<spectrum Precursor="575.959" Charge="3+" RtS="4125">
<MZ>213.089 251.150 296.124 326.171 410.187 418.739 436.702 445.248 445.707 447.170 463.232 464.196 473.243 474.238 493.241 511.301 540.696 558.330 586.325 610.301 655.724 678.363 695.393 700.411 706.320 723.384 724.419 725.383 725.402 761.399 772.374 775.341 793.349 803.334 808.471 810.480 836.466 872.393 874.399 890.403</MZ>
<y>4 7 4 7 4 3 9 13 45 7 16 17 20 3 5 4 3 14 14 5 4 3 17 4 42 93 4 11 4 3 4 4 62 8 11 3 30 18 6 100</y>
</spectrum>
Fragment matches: 464.20: y3+ +C[+71.0371]DR, 706.32: y5+ +EI, 793.35: y6+ +S, 890.40: y7+ +P, 445.71: y7++, 251.15: b2+ +LH, 463.23: b4+ +PD, 723.38: b6+ +IF, 836.47: b7+ +L, 418.74: b7++, 447.17: y3-NH3+, 775.34: y6-H2O+, 872.39: y7-H2O+, 436.70: y7-H2O++, 493.24: y8-H2O++, 695.39: a6+, 808.47: a7+, 213.09: internal PD, 326.17: internal PDI, 445.25: internal FLPS, 473.24: internal PDIF, 586.33: internal PDIFL
Hits:
- LHPDIFLPSEIC[+71.0371]DR | near certain
PTMs: propionamide on C12 | Elemental formula: C77H120N20O23S | Calculated monoisotopic mass: 1724.8556 Da | Matched intensity: 86% | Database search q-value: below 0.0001 | Taxon: Homo sapiens | Neutral mass: 1724.855 Da | Residues whose order the peaks leave open: L1-H2, P3-D4, I5-F6, E10-I11, C12-R14

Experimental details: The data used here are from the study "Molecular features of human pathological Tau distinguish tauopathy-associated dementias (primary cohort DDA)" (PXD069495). Sample species: Homo sapiens. Conditions of this sample: material: cerebral cortex; clinical group: chronic traumatic encephalopathy; extract: sarkosyl-insoluble fraction. The enzyme used for digestion was trypsin. Data were collected on timsTOF Pro.